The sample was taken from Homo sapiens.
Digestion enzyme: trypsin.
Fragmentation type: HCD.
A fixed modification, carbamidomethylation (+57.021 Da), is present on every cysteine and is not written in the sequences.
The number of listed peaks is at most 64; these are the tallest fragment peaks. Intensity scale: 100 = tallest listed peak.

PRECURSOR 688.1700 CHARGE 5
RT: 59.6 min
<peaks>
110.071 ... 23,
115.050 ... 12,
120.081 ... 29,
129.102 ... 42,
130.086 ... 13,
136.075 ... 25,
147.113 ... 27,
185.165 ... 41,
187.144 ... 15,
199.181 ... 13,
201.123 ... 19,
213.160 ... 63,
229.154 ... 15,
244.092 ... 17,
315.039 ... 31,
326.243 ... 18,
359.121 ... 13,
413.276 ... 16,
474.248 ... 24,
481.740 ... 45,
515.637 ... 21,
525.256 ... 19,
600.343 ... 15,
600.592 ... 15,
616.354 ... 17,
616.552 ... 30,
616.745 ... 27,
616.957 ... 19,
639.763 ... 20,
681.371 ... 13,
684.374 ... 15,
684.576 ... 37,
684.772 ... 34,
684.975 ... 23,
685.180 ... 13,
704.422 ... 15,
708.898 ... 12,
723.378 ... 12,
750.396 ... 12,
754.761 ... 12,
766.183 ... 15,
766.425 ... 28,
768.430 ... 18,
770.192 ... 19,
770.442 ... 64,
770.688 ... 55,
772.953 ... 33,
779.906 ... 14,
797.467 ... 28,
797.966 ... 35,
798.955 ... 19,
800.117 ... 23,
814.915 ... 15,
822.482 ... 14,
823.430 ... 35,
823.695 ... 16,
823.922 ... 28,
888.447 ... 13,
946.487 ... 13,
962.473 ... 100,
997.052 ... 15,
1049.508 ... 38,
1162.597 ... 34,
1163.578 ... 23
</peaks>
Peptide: GGEDPNQKVIHGVIN[Deamidated]SFVHVEQYKKKFPLK
Posterior probability: 35%
Lower-ranked matches: GGEDPNQKVIHGVINSFVHVEQYKKKFPLK at M+1, 20%; GGEDPN[Deamidated]QKVIHGVINSFVHVEQYKKKFPLK, 20%; GGEDPNQ[Deamidated]KVIHGVINSFVHVEQYKKKFPLK, 10%
Neutral mass: 3435.814 Da
Peak assignments for the first candidate: imm(H) (110.07), b2 (115.05), imm(F) (120.08), y1-H2O (129.10), y1-NH3 (130.09), imm(Y) (136.08), y1 (147.11), b3 (244.09), b4 (359.12), y12^3 (515.64), prec-H2O^5 (684.58), prec-NH3^5 (684.77), prec-NH3^5 13C (684.98), prec-NH3^5 13C2 (685.18), y11^2 (704.42), y19^3 (754.76), y12^2 (772.95), b16-H2O^2 (814.92), y13^2 (822.48), b16^2 (823.92), b17-H2O^2 (888.45), y16^2 (997.05)